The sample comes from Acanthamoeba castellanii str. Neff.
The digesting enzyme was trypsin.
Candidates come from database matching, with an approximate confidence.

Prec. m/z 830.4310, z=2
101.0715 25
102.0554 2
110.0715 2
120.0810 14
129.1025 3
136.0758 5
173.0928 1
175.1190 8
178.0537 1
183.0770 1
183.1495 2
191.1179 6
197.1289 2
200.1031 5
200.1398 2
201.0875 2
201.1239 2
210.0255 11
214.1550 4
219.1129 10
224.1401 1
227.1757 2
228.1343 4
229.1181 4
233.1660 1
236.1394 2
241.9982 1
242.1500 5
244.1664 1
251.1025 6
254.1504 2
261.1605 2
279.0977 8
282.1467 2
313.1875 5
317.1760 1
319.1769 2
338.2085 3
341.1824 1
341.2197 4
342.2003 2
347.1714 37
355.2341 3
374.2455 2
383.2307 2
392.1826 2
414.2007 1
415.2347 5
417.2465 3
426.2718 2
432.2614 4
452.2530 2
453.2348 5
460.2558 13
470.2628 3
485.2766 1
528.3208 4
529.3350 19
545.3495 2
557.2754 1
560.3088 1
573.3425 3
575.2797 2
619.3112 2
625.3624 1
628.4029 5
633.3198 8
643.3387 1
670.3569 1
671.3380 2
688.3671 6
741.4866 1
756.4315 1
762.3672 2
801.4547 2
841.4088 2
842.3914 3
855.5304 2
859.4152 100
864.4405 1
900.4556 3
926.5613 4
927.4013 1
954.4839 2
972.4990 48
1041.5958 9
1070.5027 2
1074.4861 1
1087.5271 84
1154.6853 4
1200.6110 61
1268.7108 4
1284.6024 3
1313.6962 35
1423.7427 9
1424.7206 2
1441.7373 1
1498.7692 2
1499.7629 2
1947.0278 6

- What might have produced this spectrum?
  1. FAQLLDLPESELER [very high]

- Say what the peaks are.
  y_1 = 175.1190; y_3 = 417.2465; y_5 = 633.3198; y_6 = 762.3672; y_7 = 859.4152; y_8 = 972.4990; y_9 = 1087.5271; y_10 = 1200.6110; y_11 = 1313.6962; b_2 = 219.1129; b_3 = 347.1714; b_4 = 460.2558; b_5 = 573.3425; b_6 = 688.3671; b_7 = 801.4547; y_7-H2O = 841.4088; y_7-NH3 = 842.3914; y_8-H2O = 954.4839; y_9-NH3 = 1070.5027; y_12-H2O = 1423.7427; y_12-NH3 = 1424.7206; b_6-H2O = 670.3569; b_6-NH3 = 671.3380; a_2 = 191.1179; a_3 = 319.1769; a_4 = 432.2614; AQ internal = 200.1031; LD-CO internal = 201.1239; QL-CO internal = 214.1550; LL internal = 227.1757; LD internal = 229.1181; QL internal = 242.1500; AQL internal = 313.1875; LLD internal = 342.2003; QLL internal = 355.2341; AQLL internal = 426.2718; QLLD internal = 470.2628; imm(Q) = 101.0715; imm(E) = 102.0554; imm(F) = 120.0810

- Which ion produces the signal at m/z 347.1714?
  That peak, m/z 347.1714, is b_3: the first 3 residues (FAQ), charge 1+.

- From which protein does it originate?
  Dynamin domain containing protein (ACA1_296890, L8HLM2), residues 370 to 383.

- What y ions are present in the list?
  y1, y3, y5, y6, y7, y8, y9, y10 and y11.

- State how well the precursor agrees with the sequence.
  Calculated m/z 830.4331 implies an error of -2.5 ppm.